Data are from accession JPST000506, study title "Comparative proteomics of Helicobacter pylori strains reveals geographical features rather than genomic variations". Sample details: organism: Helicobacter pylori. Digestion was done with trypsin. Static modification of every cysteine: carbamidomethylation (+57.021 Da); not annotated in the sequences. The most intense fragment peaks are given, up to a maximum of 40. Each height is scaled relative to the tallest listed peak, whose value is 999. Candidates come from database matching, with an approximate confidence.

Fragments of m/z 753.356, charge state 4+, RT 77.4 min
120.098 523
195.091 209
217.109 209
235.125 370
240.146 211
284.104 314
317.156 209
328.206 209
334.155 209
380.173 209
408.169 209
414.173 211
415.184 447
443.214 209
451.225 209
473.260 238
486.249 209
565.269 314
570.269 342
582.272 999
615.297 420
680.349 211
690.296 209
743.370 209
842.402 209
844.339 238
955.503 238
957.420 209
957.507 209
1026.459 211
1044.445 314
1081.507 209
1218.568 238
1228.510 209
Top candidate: SLYHNQVLSGFAGSTADAFSLFDMFER (confidence 0.90)
Molecular formula: C136H196N34O42S; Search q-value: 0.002; Taxon: Helicobacter pylori; Order not fixed by the main ion series: S1-N5, S9-F19, F22-D23, F25-R27
Interpreted peaks: 451.225 (y3), 582.272 (y4), 844.339 (y6), 957.420 (y7), 1044.445 (y8), 615.297 (b5), 743.370 (b6), 842.402 (b7), 955.503 (b8), 217.109 (y3-H2O++), 414.173 (y6-NH3++), 1026.459 (y8-H2O), 1081.507 (b10-H2O)